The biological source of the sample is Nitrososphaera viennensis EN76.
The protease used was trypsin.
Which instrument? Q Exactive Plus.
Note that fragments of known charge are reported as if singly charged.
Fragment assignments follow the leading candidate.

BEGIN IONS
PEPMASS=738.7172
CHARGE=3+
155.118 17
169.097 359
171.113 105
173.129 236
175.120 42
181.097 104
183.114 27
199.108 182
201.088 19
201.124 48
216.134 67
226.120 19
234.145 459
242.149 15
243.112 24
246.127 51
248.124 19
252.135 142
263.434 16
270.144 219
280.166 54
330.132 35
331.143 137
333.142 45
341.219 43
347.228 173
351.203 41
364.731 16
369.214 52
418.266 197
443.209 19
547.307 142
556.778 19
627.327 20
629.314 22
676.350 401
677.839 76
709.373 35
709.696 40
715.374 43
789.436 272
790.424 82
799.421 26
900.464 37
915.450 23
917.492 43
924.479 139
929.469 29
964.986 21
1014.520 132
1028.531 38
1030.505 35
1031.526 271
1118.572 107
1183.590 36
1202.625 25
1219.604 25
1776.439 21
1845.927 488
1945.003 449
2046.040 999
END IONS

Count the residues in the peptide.
The peptide has 20 residues.

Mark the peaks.
mz,ion
169.10,b2
171.11,internal-PT-CO
181.10,internal-PT-H2O
199.11,internal-PT
201.09,internal-EA
201.12,y4-NH3++
216.13,y2-H2O
234.15,y2
242.15,a3
252.14,b3-H2O
270.14,b3
341.22,a4
347.23,y3
351.20,b4-H2O
369.21,b4
418.27,y4
547.31,y5
676.35,y6
789.44,y7
900.46,y8-NH3
917.49,y8
1031.53,y9
1118.57,y10
1219.60,y11
1845.93,y16
1945.00,y17
2046.04,y18

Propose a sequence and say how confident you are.
1) APTVNERVQTSNQIEEALSK [near certain]

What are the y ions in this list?
y2, y3, y4, y5, y6, y7, y8, y9, y10, y11, y16, y17 and y18.